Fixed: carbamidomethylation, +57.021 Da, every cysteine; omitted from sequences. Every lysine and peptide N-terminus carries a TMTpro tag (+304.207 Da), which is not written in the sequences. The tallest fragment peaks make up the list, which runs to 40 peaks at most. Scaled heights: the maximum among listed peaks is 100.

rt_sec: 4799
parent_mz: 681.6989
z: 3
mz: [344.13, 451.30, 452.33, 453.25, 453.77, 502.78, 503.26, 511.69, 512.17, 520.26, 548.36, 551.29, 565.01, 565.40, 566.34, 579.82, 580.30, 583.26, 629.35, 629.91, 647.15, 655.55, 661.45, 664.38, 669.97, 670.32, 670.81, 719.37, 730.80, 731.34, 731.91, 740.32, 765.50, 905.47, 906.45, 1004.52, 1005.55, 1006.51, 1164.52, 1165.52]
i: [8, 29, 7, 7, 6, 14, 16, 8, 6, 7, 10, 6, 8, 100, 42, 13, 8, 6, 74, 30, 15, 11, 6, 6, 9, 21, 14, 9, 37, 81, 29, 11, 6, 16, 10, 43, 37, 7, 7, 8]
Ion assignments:
* 451.30 = y1
* 565.40 = y2
* 765.50 = y4
* 520.26 = y6++
* 719.37 = b3
* 905.47 = b5
* 1004.52 = b6
* 503.26 = b6++
* 1164.52 = b7
* 583.26 = b7++
* 740.32 = b10++
* 548.36 = y2-NH3
* 661.45 = y3-NH3
* 730.80 = b10-H2O++
* 452.33 = y1 13C
* 566.34 = y2 13C
* 906.45 = b5 13C
Proposed peptide: EWVDAVCNSINK
Posterior probability: 99%
Modified residues: only the fixed ones | Molecular formula: C77[13C]14H145N19[15N]4O27S | Theoretical neutral mass: 2042.0752 Da | Precursor mass error: -0.2 ppm | Intensity explained: 46% | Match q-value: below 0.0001 | Observed mass: 2042.075 Da

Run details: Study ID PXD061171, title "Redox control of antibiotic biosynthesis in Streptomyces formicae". Sample: Streptomyces formicae. The digestion used trypsin. Spectra were recorded on Orbitrap Eclipse using CID fragmentation. Fragment tolerance: 0.5 m/z.